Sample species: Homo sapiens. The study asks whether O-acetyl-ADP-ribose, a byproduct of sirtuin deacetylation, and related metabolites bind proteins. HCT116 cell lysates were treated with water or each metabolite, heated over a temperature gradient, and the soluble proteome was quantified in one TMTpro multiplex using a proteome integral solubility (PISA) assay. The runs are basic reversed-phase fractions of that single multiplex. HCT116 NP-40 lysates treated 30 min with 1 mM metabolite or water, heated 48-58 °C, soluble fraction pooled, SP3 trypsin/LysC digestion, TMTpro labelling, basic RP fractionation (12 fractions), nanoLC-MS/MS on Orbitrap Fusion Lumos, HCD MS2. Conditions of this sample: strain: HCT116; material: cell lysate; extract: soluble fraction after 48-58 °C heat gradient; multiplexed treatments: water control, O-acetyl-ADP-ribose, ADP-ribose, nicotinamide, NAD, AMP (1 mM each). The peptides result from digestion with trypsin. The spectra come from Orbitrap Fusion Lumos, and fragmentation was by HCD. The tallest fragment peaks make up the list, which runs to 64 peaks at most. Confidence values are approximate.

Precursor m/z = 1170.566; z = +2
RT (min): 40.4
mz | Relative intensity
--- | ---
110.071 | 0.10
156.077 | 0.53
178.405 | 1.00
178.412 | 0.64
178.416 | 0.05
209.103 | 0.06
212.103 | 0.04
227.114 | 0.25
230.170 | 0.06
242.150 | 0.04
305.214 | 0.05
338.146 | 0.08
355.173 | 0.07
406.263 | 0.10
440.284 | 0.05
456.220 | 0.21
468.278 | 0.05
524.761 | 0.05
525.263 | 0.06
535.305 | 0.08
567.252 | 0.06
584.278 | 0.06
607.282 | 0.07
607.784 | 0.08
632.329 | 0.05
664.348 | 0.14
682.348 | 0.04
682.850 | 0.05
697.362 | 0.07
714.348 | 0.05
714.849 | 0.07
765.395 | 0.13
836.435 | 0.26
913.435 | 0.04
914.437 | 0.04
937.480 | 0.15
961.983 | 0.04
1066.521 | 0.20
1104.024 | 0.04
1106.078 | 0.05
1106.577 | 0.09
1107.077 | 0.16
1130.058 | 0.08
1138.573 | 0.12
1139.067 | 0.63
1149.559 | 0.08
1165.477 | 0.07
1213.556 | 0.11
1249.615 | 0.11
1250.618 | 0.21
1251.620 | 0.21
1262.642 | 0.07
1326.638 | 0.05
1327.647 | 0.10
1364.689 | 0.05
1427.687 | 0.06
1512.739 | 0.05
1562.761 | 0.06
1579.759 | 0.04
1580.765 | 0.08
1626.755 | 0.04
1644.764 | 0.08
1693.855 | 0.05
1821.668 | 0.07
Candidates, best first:
1. [+304.2071]-TEETATEM[+15.9949]LTSELQTQAH [confident]
Molecular formula: C90[13C]7H159N23[15N]2O39S | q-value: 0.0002 | Taxon: Homo sapiens | Measured neutral mass: 2339.117 Da | Specificity: one end was not made by the enzyme | Stretches of unproven order: S11-E12
Annotation: 110.071 -> imm(H); 156.077 -> y1; 209.103 -> y2-18; 227.114 -> y2; 305.214 -> intact tag; 338.146 -> y3-17; 355.173 -> y3; 406.263 -> b1; 456.220 -> y4; 535.305 -> b2; 567.252 -> y5-17; 584.278 -> y5; 664.348 -> b3; 697.362 -> y6; 765.395 -> b4; 836.435 -> b5; 913.435 -> y8; 914.437 -> y8 isotope; 937.480 -> b6; 1066.521 -> b7; 1149.559 -> b8-64; 1213.556 -> b8; 1262.642 -> b9-64; 1326.638 -> b9; 1427.687 -> b10; 1579.759 -> b12-64